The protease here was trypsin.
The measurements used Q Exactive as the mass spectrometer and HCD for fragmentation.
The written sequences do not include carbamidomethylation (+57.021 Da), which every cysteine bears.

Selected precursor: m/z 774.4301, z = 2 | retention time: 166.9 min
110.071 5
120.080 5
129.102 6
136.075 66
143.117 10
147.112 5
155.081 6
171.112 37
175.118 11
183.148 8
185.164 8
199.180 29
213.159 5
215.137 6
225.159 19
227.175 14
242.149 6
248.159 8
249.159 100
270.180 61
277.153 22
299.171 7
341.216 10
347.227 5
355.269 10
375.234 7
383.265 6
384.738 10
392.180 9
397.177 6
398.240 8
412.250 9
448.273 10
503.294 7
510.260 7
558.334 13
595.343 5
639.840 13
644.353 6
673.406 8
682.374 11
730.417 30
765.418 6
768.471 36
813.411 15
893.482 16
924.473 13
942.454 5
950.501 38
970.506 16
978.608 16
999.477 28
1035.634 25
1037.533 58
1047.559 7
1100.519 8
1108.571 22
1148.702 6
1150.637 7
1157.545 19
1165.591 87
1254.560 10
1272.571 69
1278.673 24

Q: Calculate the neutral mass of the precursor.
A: From (m/z − 1.00728) × 2 we get 1546.846 Da.

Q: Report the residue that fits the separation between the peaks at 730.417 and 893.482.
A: Peak-to-peak difference 163.065; matches tyrosine (Y), residue mass 163.063.

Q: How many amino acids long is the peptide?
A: The peptide is 16 residues long.

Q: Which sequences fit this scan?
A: VAVIGASGYGGIQSIR
ID confidence: 0.99

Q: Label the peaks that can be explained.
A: 175.12 (y1); 375.23 (y3); 503.29 (y4); 730.42 (y7); 893.48 (y8); 950.50 (y9); 1037.53 (y10); 1108.57 (y11); 1165.59 (y12); 1278.67 (y13); 639.84 (y13++); 171.11 (b2); 270.18 (b3); 383.27 (b4); 510.26 (y10-H2O++); 143.12 (a2); 355.27 (a4); 765.42 (precursor-H2O++); 185.16 (int(VI-CO)); 213.16 (int(VI)); 242.15 (int(IQ)); 299.17 (int(GIQ)); 341.22 (int(AVIG)); 136.08 (imm. Y)

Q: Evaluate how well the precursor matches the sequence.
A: Computed m/z 774.4306, giving -0.7 ppm error.

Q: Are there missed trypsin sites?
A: The peptide contains none.

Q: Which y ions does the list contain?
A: y1, y3, y4, y7, y8, y9, y10, y11, y12 and y13.